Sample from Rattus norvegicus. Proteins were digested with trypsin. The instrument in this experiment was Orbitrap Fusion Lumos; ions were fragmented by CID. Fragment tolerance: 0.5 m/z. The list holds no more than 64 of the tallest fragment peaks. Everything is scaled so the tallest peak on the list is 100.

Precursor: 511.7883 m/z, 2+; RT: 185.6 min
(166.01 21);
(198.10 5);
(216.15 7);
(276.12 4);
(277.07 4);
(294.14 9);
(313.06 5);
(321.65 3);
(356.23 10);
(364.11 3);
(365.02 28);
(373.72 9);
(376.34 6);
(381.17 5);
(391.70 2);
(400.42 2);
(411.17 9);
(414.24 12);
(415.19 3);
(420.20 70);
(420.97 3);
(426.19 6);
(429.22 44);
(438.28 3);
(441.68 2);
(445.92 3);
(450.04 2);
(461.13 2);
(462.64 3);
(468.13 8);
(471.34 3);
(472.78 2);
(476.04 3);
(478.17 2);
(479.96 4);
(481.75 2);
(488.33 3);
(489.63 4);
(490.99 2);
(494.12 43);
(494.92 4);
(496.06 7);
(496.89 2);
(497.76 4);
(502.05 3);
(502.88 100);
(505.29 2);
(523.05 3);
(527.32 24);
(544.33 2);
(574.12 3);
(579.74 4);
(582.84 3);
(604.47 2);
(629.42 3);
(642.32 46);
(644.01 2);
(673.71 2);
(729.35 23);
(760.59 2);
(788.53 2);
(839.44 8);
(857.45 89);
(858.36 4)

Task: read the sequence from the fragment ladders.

Precursor neutral mass is 1021.562 Da (m/z 511.7883, charge state 2+).

Stepping through the y ions from the C-terminus, beginning from water plus a proton (19.018):
y1 166.01: +146.99 = F
y2 294.14: +128.13 = Q
y3 381.17: +87.03 = S
y4 496.06: +114.89 = D
What is left from the last y ion to MH+: 526.51 = a gap that may be C(+57.02) + H, after taking off the terminal +229.16 (this step gives no order)

b ladder from the N-terminus, baseline proton = 1.007:
b2 414.24: +413.23 = a gap that may be A + L/I, or P + S, after taking off the terminal +229.16 (this step gives no order)
b3 527.32: +113.08 = L/I
b4 642.32: +115.00 = D
b5 729.35: +87.03 = S
b6 857.45: +128.10 = Q
Remainder from the last b ion to MH+ minus water: 147.11 = F

Putting the steps together: {413.23}LDSQF. This is not a full sequence. Each L may be isoleucine.

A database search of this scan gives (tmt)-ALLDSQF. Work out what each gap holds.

- (tmt)-AL: calculated 413.284, observed 413.23
Calculated mass 1021.565 Da; observed 1021.562 Da.

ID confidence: 98%
Fragment annotation:
y(1) 166.01
y(2)-18 276.12
y(2) 294.14
y(3)-17 364.11
y(3) 381.17
b(2) 414.24
b(2) M+1 415.19
y(4)-18 478.17
y(4) 496.06
y(4) M+1 496.89
precursor-18^2 502.88
b(3) 527.32
b(4) 642.32
b(5) 729.35
b(6)-18 839.44
b(6) 857.45
b(6) M+1 858.36